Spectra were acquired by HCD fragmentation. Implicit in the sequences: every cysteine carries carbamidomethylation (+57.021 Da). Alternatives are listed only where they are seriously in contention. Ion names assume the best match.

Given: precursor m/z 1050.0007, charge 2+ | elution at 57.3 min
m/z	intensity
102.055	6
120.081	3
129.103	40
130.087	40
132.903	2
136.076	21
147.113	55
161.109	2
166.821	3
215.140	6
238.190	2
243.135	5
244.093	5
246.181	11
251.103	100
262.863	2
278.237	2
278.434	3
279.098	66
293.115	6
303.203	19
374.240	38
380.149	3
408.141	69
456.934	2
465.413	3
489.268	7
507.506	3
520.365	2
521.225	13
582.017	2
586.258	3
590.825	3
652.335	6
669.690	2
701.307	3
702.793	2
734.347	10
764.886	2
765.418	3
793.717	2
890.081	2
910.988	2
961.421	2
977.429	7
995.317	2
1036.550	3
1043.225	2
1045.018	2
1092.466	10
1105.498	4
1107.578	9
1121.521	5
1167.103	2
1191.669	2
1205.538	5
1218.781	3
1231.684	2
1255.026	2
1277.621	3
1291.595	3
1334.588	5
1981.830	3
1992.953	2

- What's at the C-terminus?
  Lysine, symbol K.

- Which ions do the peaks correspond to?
  y1 (147.113), y2 (246.181), y3 (303.203), y4 (374.240), y5 (489.268), y6 (652.335), y7 (765.418), y9 (1036.550), y10 (1107.578), b2 (279.098), b3 (408.141), b4 (521.225), b11 (1334.588), y1-H2O (129.103), y1-NH3 (130.087), a2 (251.103), a3 (380.149), EL-CO internal (215.140), EL internal (243.135), DQ internal (244.093), YE internal (293.115), imm(E) (102.055), imm(Y) (136.076)

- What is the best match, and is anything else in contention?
  DYELIDQDARDLYDAGVK (99%)

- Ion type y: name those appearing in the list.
  y1, y2, y3, y4, y5, y6, y7, y9 and y10.